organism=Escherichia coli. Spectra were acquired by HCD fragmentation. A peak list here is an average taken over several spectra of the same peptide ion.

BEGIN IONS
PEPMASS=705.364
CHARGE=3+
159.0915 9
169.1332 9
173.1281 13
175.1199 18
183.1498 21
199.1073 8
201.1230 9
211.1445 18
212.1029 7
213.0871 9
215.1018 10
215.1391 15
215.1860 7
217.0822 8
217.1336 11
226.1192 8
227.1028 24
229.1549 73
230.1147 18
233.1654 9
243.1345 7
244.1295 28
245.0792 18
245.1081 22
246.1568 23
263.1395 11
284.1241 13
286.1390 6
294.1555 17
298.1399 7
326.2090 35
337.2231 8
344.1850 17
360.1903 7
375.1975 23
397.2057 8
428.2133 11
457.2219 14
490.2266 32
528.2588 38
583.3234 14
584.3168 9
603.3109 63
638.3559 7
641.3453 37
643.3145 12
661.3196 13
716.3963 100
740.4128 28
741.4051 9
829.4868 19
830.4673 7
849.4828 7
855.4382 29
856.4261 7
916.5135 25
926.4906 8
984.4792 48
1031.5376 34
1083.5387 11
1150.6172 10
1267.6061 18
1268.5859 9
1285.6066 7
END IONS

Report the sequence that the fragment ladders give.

The precursor appears at m/z 705.364 with charge 3+; its neutral mass is 2113.070 Da.

Take water plus a proton (19.018) as the start and read the y series from the C-terminus:
y1 175.1199: +156.1021 = R
y2 246.1568: +71.0369 = A
y3 375.1975: +129.0407 = E
y4 490.2266: +115.0291 = D
y5 603.3109: +113.0843 = L/I
y6 716.3963: +113.0854 = L/I
y7 829.4868: +113.0905 = L/I
y8 916.5135: +87.0267 = S
y9 1031.5376: +115.0241 = D
Subtract the last y ion from the whole peptide (MH+): 1082.54 = an unresolved gap

The b series is read from the N-terminus and starts from a proton (1.007):
b2 294.1555: +293.1482 = tentatively H + R, order unknown
b3 457.2219: +163.0664 = Y
b4 528.2588: +71.0369 = A
b5 641.3453: +113.0865 = L/I
b6 740.4128: +99.0675 = V
b7 855.4382: +115.0254 = D
b8 984.4792: +129.0410 = E
b9 1083.5387: +99.0595 = V
b11 1285.6066: +202.0679 = tentatively A + M, or C + V, or D + S, order unknown

These steps get as far as (293.1482 Da)YALVDEVDSLLLDEAR, leaving the gaps open. Leu and Ile weigh the same, so both are written L.

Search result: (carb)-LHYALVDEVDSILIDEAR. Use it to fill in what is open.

293.1482 = (carb)-LH (calculated 293.149)
Calculated mass 2113.069 Da; observed 2113.070 Da.

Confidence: high
Peak annotations: 716.3963 y6, 603.3109 y5, 984.4792 b8, 528.2588 b4, 641.3453 b5, 1031.5376 y9, 490.2266 y4, 855.4382 b7, 740.4128 b6, 916.5135 y8, 246.1568 y2, 375.1975 y3, 829.4868 y7, 245.0792 DE internal, 175.1199 y1, 1267.6061 b11-H2O, 294.1555 b2, 457.2219 b3, 173.1281 SI-CO internal, 643.3145 b11^2, 1083.5387 b9, 215.1018 VD internal, 741.4051 b6 isotope, 201.1230 SI internal, 217.0822 DE-CO internal, 1285.6066 b11